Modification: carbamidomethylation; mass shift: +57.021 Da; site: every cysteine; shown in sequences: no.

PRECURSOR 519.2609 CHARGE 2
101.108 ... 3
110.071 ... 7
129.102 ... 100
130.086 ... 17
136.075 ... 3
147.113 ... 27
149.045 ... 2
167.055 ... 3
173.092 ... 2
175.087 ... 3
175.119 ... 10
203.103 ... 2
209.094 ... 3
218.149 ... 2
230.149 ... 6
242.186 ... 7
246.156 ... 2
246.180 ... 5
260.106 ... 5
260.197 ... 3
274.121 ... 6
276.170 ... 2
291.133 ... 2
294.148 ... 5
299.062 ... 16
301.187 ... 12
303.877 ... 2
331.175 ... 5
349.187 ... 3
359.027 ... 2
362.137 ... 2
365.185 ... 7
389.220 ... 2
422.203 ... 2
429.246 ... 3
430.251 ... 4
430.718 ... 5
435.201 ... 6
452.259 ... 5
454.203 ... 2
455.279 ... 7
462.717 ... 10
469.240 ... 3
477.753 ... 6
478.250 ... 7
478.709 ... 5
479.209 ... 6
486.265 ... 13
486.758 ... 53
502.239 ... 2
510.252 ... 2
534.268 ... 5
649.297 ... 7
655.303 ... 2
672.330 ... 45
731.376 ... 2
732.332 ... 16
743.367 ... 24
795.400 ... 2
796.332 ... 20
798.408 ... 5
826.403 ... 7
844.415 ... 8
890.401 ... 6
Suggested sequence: LKM(ox)DVCQK [95%]
Modifications: oxidation on M3 | Formula: C42H76N12O14S2 | Theoretical neutral mass: 1036.5045 Da | Backbone bonds with an ion: 6 of 7 | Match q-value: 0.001 | Measured neutral mass: 1036.507 Da | Residues whose order the peaks leave open: C6-Q7
Peak labels:
101.108 ... 3 [imm(K)]
110.071 ... 7 [?]
129.102 ... 100 [y1-18]
130.086 ... 17 [y1-17]
136.075 ... 3 [?]
147.113 ... 27 [y1]
149.045 ... 2 [?]
167.055 ... 3 [?]
173.092 ... 2 [?]
175.087 ... 3 [?]
175.119 ... 10 [?]
203.103 ... 2 [?]
209.094 ... 3 [?]
218.149 ... 2 [?]
230.149 ... 6 [?]
242.186 ... 7 [b2]
246.156 ... 2 [?]
246.180 ... 5 [?]
260.106 ... 5 [?]
260.197 ... 3 [?]
274.121 ... 6 [?]
276.170 ... 2 [?]
291.133 ... 2 [?]
294.148 ... 5 [?]
299.062 ... 16 [?]
301.187 ... 12 [?]
303.877 ... 2 [?]
331.175 ... 5 [?]
349.187 ... 3 [?]
359.027 ... 2 [?]
362.137 ... 2 [?]
365.185 ... 7 [?]
389.220 ... 2 [b3]
422.203 ... 2 [?]
429.246 ... 3 [?]
430.251 ... 4 [?]
430.718 ... 5 [y7-64^2+]
435.201 ... 6 [y3]
452.259 ... 5 [?]
454.203 ... 2 [y7-17^2+]
455.279 ... 7 [?]
462.717 ... 10 [y7^2+]
469.240 ... 3 [?]
477.753 ... 6 [?]
478.250 ... 7 [?]
478.709 ... 5 [?]
479.209 ... 6 [?]
486.265 ... 13 [?]
486.758 ... 53 [?]
502.239 ... 2 [?]
510.252 ... 2 [p-18^2+]
534.268 ... 5 [y4]
649.297 ... 7 [y5]
655.303 ... 2 [?]
672.330 ... 45 [?]
731.376 ... 2 [?]
732.332 ... 16 [y6-64]
743.367 ... 24 [?]
795.400 ... 2 [?]
796.332 ... 20 [y6]
798.408 ... 5 [?]
826.403 ... 7 [?]
844.415 ... 8 [?]
890.401 ... 6 [?]

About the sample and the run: Species of origin: Homo sapiens. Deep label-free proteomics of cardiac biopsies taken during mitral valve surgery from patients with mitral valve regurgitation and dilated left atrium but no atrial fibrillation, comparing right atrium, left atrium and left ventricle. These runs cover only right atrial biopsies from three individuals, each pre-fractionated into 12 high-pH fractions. Recorded for this sample: material: right atrium biopsy; clinical group: mitral valve regurgitation; fraction: 7. Protease: trypsin. MS2 spectra: HCD, acquired on Q Exactive.